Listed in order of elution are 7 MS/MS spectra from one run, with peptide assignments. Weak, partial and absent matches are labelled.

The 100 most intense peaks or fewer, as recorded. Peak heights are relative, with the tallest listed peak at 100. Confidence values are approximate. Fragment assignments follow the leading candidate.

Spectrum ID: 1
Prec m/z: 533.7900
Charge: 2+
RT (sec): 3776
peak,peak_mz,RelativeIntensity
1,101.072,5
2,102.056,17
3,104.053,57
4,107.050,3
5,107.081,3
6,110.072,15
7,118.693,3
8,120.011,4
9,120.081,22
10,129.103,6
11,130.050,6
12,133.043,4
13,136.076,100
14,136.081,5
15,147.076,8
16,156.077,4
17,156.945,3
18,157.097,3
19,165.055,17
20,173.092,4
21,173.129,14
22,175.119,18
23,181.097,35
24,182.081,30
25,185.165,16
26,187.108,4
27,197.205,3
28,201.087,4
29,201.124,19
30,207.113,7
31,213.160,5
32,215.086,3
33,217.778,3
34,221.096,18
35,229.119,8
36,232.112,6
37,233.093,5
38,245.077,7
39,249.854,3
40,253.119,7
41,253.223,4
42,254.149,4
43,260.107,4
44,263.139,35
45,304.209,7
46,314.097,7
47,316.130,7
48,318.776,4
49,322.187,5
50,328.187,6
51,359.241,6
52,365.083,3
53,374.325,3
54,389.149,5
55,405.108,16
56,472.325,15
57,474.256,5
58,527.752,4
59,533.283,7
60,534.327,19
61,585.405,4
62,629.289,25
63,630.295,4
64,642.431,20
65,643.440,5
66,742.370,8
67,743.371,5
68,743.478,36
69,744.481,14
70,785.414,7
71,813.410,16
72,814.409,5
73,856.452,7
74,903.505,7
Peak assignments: 175.12 y1 +R, 359.24 y3 +LA, 472.33 y4 +L, 585.41 y5 +L, 642.43 y6 +G, 743.48 y7 +T, 903.51 y8 +C[+57.0215], 133.04 immonium C(cam), 136.08 immonium Y, 643.44 y6 13C, 744.48 y7 13C
Matches:
#1 YC[+57.0215]TGLLLAR (0.99)

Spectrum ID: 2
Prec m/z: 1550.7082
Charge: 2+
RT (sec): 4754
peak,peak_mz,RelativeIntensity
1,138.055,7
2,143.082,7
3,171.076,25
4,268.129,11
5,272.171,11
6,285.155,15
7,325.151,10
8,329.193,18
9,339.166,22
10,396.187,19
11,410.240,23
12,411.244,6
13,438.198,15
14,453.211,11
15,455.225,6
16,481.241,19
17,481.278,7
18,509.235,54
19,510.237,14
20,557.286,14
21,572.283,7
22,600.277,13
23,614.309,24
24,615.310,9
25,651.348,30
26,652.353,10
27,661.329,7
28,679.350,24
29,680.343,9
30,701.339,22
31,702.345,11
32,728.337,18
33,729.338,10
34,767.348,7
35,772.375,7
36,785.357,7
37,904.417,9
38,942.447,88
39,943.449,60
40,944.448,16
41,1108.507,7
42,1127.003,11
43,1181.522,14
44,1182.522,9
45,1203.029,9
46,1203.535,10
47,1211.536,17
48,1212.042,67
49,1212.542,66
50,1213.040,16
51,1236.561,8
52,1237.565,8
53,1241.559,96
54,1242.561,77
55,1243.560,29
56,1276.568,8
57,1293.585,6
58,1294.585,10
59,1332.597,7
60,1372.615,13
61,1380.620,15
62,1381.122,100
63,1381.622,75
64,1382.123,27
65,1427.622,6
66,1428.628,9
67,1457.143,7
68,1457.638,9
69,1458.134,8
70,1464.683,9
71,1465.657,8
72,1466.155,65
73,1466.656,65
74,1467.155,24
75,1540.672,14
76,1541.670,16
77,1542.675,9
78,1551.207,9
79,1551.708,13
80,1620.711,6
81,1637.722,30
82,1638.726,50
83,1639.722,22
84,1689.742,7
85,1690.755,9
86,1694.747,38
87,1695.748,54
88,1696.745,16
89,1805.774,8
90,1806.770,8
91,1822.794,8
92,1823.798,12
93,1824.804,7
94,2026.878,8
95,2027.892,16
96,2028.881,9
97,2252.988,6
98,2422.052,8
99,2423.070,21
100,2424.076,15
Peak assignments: 272.17 y2 +PR, 329.19 y3 +G, 557.29 y5 +PM, 614.31 y6 +G, 701.34 y7 +S, 772.38 y8 +A, 942.45 y10 +P[+15.9949]G, 1241.56 y13 +P[+15.9949]GE, 1427.62 y15 +GE, 1540.67 y16 +P[+15.9949], 1637.72 y17 +P, 1694.75 y18 +G, 1822.79 y19 +Q, 2026.88 y21 +GF, 2422.05 y25, 1211.54 y25²⁺, 1380.62 y29²⁺, 1465.66 y31²⁺ +P[+15.9949]G, 679.35 b8, 1620.71 y17-NH3, 1805.77 y19-NH3, 1203.03 y25-NH3²⁺, 1457.14 y31-NH3²⁺, 661.33 b8-H2O, 651.35 a8, 268.13 int(P[+15.9949]GP), 325.15 int(GPP[+15.9949]G), 339.17 int(PP[+15.9949]GA), 396.19 int(P[+15.9949]GPQ), 438.20 int(P[+15.9949]GPP[+15.9949]G), 453.21 int(P[+15.9949]GPQG), 509.24 int(P[+15.9949]GPP[+15.9949]GA), 600.28 int(P[+15.9949]GPQGF), 510.24 int(P[+15.9949]GPP[+15.9949]GA) 13C, 615.31 y6 13C, 652.35 a8 13C, 702.35 y7 13C, 943.45 y10 13C, 944.45 y10 13C2, 1203.54 y25-NH3²⁺ 13C, 1242.56 y13 13C, 1243.56 y13 13C2, 1428.63 y15 13C, 1457.64 y31-NH3²⁺ 13C, 1458.13 y31-NH3²⁺ 13C2, 1541.67 y16 13C, 1542.68 y16 13C2, 1638.73 y17 13C, 1639.72 y17 13C2, 1695.75 y18 13C, 1696.75 y18 13C2, 1806.77 y19-NH3 13C, 1823.80 y19 13C, 1824.80 y19 13C2, 2027.89 y21 13C, 2028.88 y21 13C2, 2423.07 y25 13C, 2424.08 y25 13C2
Matches:
#1 GLP[+15.9949]GPP[+15.9949]GAP[+15.9949]GPQGFQGPP[+15.9949]GEP[+15.9949]GEP[+15.9949]GASGPMGPR (0.65)

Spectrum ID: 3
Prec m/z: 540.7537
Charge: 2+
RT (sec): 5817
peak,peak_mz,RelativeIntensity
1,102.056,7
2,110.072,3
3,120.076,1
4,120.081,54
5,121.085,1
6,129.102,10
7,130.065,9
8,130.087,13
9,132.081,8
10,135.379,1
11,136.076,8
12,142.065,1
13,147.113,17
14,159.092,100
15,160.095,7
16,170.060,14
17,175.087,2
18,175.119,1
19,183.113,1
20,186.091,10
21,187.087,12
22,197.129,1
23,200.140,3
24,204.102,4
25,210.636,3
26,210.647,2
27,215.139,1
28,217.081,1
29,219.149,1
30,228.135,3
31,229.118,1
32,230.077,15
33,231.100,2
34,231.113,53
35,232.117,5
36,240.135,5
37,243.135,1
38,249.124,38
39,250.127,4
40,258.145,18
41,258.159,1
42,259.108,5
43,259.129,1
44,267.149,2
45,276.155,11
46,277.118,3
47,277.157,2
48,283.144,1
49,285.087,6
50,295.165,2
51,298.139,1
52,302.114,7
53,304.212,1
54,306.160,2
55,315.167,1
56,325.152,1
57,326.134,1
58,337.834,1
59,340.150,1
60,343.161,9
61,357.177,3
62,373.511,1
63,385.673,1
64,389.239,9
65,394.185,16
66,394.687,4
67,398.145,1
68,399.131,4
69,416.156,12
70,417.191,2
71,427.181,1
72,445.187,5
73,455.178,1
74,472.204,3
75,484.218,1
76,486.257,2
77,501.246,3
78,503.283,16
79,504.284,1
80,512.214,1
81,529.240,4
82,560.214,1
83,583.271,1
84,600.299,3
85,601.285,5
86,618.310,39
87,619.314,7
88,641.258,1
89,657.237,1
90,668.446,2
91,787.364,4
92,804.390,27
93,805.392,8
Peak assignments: 147.11 y1 +K, 276.16 y2 +E, 389.24 y3 +L, 503.28 y4 +N, 618.31 y5 +D, 804.39 y6 +W, 277.12 b2 +EF, 129.10 y1-H2O, 130.09 y1-NH3, 258.15 y2-H2O, 259.13 y2-NH3, 486.26 y4-NH3, 600.30 y5-H2O, 601.29 y5-NH3, 787.36 y6-NH3, 394.19 y6-NH3²⁺, 259.11 b2-H2O, 445.19 b3-H2O, 560.21 b4-H2O, 102.06 a1, 249.12 a2, 200.14 int(NL-CO), 215.14 int(LE-CO), 228.14 int(NL), 230.08 int(DN), 243.14 int(LE), 302.11 int(WD), 343.16 int(DNL), 357.18 int(NLE), 416.16 int(WDN), 472.20 int(DNLE), 529.24 int(WDNL), 120.08 immonium F, 159.09 immonium W, 121.09 immonium F 13C, 160.10 immonium W 13C, 250.13 a2 13C, 277.16 y2 13C, 394.69 y6-NH3²⁺ 13C, 504.28 y4 13C, 619.31 y5 13C, 805.39 y6 13C
Matches:
#1 EFWDNLEK (0.99)

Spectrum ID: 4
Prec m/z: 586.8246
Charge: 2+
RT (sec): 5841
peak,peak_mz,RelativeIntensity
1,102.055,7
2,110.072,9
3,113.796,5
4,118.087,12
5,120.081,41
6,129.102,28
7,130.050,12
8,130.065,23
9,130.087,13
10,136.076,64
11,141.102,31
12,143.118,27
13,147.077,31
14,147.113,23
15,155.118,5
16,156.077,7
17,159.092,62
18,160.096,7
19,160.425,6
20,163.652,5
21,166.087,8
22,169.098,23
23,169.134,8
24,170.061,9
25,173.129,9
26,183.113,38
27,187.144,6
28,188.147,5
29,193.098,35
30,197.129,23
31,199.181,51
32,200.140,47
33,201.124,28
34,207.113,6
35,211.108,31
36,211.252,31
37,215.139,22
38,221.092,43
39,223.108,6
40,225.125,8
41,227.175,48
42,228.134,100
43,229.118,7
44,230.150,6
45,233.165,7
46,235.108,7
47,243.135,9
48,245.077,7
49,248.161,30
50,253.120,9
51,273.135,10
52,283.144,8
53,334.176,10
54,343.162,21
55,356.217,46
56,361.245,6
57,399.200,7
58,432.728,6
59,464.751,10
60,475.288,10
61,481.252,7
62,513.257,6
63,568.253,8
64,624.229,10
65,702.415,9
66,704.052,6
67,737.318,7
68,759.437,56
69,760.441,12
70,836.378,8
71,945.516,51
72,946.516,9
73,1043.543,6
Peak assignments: 147.11 y1 +K, 248.16 y2 +T, 361.25 y3 +I, 475.29 y4 +N, 702.42 y6 +NL, 759.44 y7 +G, 945.52 y8 +W, 228.13 b2 +IN, 129.10 y1-H2O, 130.09 y1-NH3, 230.15 y2-H2O, 464.75 y8-NH3²⁺, 211.11 b2-NH3, 568.25 b5-NH3, 200.14 a2, 399.20 int(GNLN), 159.09 immonium W, 160.10 immonium W 13C, 760.44 y7 13C, 946.52 y8 13C
Matches:
#1 INWGNLNITK (0.99)

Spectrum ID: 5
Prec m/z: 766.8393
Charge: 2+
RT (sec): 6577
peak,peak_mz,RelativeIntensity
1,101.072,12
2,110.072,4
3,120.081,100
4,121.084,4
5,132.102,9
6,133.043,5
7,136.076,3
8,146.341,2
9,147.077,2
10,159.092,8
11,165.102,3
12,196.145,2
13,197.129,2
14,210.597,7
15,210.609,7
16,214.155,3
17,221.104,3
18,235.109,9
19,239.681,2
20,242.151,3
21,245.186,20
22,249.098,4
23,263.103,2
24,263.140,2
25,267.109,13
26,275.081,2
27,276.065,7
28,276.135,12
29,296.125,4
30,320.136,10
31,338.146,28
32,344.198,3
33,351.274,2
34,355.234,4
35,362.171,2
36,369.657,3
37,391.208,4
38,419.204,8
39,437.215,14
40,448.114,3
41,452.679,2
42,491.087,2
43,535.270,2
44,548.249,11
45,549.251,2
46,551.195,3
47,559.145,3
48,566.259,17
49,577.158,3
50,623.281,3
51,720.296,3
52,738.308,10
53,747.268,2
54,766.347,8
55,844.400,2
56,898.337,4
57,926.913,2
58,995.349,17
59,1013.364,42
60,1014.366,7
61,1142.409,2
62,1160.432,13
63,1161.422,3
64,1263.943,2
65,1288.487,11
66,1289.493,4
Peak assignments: 132.10 y1 +L, 245.19 y2 +L, 267.11 b2 +EH, 338.15 b3 +A, 437.22 b4 +V, 566.26 b5 +E, 623.28 b6 +G, 738.31 b7 +D, 369.66 b7²⁺, 898.34 b8 +C[+57.0215], 1013.36 b9 +D, 1160.43 b10 +F, 1288.49 b11 +Q, 355.23 y3-H2O, 249.10 b2-H2O, 320.14 b3-H2O, 419.20 b4-H2O, 548.25 b5-H2O, 720.30 b7-H2O, 995.35 b9-H2O, 214.16 int(QL-CO), 235.11 int(DF-CO), 242.15 int(QL), 263.10 int(DF), 276.07 int(DC[+57.0215]), 276.14 int(FQ), 448.11 int(GDC[+57.0215]D), 551.20 int(C[+57.0215]DFQ), 101.07 immonium Q, 110.07 immonium H, 120.08 immonium F, 133.04 immonium C(cam), 121.08 immonium F 13C, 549.25 b5-H2O 13C, 1014.37 b9 13C, 1289.49 b11 13C
Matches:
#1 EHAVEGDC[+57.0215]DFQLL (0.99)

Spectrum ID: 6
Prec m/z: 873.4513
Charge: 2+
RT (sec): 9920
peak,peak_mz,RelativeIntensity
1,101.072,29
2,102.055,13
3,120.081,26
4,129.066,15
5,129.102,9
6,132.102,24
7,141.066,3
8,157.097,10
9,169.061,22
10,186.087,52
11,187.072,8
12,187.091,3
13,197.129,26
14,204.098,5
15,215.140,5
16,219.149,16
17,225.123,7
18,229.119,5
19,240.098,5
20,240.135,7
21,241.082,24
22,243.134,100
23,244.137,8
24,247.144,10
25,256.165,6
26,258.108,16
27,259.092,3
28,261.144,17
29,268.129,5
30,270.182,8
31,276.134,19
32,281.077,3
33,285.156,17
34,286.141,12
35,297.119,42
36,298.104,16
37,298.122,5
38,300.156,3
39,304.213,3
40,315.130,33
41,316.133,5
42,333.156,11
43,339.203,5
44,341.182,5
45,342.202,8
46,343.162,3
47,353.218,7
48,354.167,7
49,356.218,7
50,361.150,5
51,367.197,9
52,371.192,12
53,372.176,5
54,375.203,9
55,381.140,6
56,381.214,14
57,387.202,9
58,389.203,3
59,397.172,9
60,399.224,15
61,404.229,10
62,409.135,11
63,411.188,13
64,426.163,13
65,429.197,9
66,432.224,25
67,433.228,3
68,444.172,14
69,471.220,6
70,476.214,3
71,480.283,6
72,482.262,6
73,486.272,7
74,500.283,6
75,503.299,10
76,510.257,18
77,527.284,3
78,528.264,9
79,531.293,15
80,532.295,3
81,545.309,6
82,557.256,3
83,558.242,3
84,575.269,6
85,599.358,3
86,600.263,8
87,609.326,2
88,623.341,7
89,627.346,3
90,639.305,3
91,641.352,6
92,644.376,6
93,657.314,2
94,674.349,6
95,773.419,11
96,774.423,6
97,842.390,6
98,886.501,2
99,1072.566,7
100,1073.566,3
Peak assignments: 132.10 y1 +L, 261.14 y2 +E, 389.20 y3 +Q, 575.27 y5 +EG, 247.14 b2 +VF, 375.20 b3 +Q, 432.22 b4 +G, 531.29 b5 +V, 644.38 b6 +L, 773.42 b7 +E, 886.50 b8 +L, 1072.57 b10 +EG, 243.13 y2-H2O, 371.19 y3-H2O, 372.18 y3-NH3, 429.20 y4-NH3, 557.26 y5-H2O, 558.24 y5-NH3, 657.31 y6-NH3, 842.39 y8-H2O, 627.35 b6-NH3, 219.15 a2, 404.23 a4, 503.30 a5, 268.13 int(EGV-H2O), 270.18 int(GVL), 285.16 int(QGV), 286.14 int(EGV), 297.12 int(EGQ-H2O), 300.16 int(LEG), 315.13 int(EGQ), 333.16 int(FQG), 342.20 int(VLE), 343.16 int(GVEG), 356.22 int(LEL), 399.22 int(GVLE), 444.17 int(EGQE), 101.07 immonium Q, 102.06 immonium E, 120.08 immonium F, 244.14 y2-H2O 13C, 298.12 int(EGQ-H2O) 13C, 316.13 int(EGQ) 13C, 433.23 b4 13C, 532.30 b5 13C, 774.42 b7 13C, 1073.57 b10 13C
Matches:
#1 VFQGVLELEGVEGQEL (0.99)

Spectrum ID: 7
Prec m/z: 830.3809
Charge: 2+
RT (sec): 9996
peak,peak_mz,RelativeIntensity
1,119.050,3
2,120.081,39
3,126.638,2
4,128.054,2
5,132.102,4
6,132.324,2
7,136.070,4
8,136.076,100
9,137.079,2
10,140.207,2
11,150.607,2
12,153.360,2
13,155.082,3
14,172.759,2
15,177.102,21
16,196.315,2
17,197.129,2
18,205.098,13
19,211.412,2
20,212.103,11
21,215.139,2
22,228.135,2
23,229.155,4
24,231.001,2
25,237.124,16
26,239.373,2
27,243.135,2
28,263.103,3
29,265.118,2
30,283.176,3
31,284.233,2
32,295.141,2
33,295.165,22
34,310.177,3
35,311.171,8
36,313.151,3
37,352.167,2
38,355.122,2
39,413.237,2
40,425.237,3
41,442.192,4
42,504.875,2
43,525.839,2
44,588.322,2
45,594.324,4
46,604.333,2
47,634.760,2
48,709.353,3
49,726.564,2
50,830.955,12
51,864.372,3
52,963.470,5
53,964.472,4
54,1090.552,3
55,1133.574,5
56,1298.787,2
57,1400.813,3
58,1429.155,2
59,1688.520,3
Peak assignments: none
Matches: unassigned

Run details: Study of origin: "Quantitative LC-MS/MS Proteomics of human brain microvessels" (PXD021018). The sample is from Homo sapiens. Recorded for this sample: material: brain microvessels; extract: tryptic peptides (FASP). enzyme=trypsin. MS instrument: Q Exactive HF | fragmentation: HCD.